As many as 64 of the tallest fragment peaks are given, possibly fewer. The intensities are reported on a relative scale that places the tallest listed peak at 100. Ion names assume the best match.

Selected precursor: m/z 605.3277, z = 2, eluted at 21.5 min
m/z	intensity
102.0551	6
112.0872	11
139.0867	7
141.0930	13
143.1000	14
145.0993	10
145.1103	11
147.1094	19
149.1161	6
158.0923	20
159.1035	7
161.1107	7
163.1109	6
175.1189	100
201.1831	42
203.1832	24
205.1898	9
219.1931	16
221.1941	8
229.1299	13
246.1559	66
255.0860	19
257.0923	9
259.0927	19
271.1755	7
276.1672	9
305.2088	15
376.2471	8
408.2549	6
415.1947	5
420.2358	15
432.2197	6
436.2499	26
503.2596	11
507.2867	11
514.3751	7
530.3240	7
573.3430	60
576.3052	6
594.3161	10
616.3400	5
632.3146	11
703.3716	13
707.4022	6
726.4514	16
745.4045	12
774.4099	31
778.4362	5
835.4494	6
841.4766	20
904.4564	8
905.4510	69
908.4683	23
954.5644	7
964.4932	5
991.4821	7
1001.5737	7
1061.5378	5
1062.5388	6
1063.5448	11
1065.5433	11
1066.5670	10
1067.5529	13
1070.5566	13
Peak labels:
y(1) +R	175.1189
y(2) +A	246.1559
y(4) +GE	432.2197
y(5) +A	503.2596
y(6) +L	616.3400
y(7) +S	703.3716
y(8) +A	774.4099
b(1) +(itraq8)-M	436.2499
b(2) +A	507.2867
b(3) +S	594.3161
b(4) +L	707.4022
b(5) +A	778.4362
b(6) +G	835.4494
b(7) +E	964.4932
y(1)-NH3	158.0923
y(2)-NH3	229.1299
y(4)-NH3	415.1947
b(3)-H2O	576.3052
a(1)	408.2549
imm E	102.0551
imm R-NH3	112.0872
whole tag	305.2088
Proposed peptide: (itraq8)-MASLAGEAR (99%)
Mods: an iTRAQ 8-plex tag on the N-terminus; Chemical formula: C43[13C]7H88N15[15N]O16S; Error: -6.7 ppm; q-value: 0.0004; Source protein: Heat shock protein 90 (htpG, B0JQV2); Organism: Microcystis aeruginosa; Order taken from the database: none

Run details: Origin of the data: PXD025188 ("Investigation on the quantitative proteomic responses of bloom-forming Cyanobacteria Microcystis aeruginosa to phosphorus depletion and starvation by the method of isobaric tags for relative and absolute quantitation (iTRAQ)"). Organism of origin: Microcystis aeruginosa. Experimental condition: strain: FACHB-905; material: cells; medium: BG-11 with varied phosphorus; time: 7 days; mixed conditions: phosphorus 5.4 mg/L (2 replicates), 0.054 mg/L (3 replicates), 0 mg/L (3 replicates); fraction: SCX fraction 5. The protein sample was treated with trypsin for digestion. The measurements used Q Exactive HF as the mass spectrometer and HCD for fragmentation.